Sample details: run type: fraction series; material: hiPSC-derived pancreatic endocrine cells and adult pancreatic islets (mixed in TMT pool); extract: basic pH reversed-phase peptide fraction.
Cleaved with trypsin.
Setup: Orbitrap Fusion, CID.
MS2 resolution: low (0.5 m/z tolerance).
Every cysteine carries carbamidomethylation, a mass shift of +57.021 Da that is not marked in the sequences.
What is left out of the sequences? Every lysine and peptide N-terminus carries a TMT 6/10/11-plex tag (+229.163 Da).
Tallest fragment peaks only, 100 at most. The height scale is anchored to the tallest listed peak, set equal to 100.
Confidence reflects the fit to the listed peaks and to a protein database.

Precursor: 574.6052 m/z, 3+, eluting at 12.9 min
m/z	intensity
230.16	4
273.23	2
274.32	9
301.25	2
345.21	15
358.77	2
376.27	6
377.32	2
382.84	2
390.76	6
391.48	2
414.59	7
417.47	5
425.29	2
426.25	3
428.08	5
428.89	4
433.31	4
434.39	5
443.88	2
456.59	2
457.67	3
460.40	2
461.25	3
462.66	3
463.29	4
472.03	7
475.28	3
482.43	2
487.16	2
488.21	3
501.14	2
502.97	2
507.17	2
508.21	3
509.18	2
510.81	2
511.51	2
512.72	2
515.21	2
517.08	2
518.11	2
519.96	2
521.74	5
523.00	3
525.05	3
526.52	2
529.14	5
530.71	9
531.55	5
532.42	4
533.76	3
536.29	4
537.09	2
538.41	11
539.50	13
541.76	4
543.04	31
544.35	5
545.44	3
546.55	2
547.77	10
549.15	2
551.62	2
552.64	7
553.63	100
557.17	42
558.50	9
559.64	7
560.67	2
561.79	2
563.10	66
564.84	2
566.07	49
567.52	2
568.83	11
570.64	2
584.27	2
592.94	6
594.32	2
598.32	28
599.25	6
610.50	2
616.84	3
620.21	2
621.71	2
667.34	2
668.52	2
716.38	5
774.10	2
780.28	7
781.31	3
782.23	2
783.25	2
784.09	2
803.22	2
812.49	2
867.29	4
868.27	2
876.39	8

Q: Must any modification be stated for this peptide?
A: Yes, this peptide carries oxidation on M8.

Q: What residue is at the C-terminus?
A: K, that is, lysine.

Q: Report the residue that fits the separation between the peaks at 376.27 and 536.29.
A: Gap: 160.02 | Match: cysteine (C) with carbamidomethylation | Residue mass: 160.03

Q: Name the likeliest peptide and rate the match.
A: ACHPCSPM(+15.99)CK
Match probability: 0.99

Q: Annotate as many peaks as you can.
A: 563.10 y7++, 598.32 b3, 568.83 prec-H2O+++, 599.25 b3 13C, 376.27 y1, 536.29 y2, 461.25 b2, 273.23 a1, 377.32 y1 13C

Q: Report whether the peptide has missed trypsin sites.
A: None.

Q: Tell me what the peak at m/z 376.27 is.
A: m/z 376.27, ion y1, the last residue (K), charge 1+.